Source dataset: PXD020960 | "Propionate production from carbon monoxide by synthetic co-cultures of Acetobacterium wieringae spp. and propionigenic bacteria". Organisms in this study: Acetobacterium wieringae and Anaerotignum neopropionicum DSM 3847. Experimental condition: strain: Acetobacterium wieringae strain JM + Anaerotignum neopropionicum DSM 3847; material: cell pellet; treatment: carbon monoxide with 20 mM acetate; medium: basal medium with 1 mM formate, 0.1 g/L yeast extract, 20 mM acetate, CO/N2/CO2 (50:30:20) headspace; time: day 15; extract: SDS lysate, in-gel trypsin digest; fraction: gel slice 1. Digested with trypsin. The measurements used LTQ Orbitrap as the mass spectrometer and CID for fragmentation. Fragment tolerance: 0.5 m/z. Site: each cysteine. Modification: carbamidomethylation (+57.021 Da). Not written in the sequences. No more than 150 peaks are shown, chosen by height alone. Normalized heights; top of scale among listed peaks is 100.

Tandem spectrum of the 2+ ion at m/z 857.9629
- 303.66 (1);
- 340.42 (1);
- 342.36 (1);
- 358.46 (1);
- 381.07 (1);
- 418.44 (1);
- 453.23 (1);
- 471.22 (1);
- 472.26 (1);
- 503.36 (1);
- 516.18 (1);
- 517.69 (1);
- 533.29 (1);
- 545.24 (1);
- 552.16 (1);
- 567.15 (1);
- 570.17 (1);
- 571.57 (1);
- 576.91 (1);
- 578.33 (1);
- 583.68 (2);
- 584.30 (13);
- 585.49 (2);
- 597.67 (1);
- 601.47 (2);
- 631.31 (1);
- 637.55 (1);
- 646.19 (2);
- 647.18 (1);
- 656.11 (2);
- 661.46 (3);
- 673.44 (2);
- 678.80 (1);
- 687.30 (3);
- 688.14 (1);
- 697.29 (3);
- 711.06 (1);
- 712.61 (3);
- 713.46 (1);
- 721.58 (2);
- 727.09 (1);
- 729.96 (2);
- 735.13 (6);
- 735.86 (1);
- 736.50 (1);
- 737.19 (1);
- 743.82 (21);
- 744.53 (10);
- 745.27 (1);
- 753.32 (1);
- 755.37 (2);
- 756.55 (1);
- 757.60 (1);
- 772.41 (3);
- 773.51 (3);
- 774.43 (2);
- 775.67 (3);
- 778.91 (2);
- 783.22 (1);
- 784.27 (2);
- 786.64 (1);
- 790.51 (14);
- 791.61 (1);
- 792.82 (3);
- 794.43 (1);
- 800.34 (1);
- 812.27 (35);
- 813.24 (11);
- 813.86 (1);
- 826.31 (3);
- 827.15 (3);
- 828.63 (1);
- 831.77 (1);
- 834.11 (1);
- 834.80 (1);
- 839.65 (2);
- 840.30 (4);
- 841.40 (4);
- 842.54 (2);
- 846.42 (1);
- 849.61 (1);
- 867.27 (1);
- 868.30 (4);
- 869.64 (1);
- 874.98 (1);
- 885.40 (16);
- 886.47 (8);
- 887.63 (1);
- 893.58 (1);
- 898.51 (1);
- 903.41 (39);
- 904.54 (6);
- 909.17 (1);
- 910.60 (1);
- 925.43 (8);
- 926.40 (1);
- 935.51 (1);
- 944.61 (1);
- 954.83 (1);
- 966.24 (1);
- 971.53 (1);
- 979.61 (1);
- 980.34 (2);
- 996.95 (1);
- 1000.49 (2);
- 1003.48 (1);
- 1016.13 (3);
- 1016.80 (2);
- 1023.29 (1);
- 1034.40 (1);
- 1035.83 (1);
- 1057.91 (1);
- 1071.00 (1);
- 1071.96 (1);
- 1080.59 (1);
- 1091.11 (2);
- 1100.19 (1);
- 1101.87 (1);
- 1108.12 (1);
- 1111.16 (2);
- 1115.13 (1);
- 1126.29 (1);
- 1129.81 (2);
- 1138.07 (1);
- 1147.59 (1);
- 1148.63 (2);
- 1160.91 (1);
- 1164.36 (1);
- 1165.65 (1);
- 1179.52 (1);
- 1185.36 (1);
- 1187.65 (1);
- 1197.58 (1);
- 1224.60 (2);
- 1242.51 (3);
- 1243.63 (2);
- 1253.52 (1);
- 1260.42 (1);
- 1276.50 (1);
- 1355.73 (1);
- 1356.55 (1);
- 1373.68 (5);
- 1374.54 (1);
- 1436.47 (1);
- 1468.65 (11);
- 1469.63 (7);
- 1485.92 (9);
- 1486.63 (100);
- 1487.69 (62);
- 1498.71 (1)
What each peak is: 812.27 = y7, 925.43 = y8 +I, 790.51 = b7, 903.41 = b8 +I, 1000.49 = b9 +P, 1242.51 = b11 +EI, 1373.68 = b12 +M, 687.30 = b12(2+), 1486.63 = b13 +I, 743.82 = b13(2+), 697.29 = y6-H2O, 772.41 = b7-H2O, 885.40 = b8-H2O, 1224.60 = b11-H2O, 1468.65 = b13-H2O, 791.61 = b7 isotope, 813.24 = y7 isotope, 904.54 = b8 isotope, 926.40 = y8 isotope, 1243.63 = b11 isotope, 1374.54 = b12 isotope, 1487.69 = b13 isotope
Call: EKDGFNVIPEIMIPL 99%
Calculated monoisotopic mass: 1713.9011 Da
Precursor mass error: +5.9 ppm
Intensity explained: 62%
Cleavages seen: 6 of 14
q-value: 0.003
Observed mass: 1713.911 Da
Order not shown by the fragments: E1-V7, E10-I11, P14-L15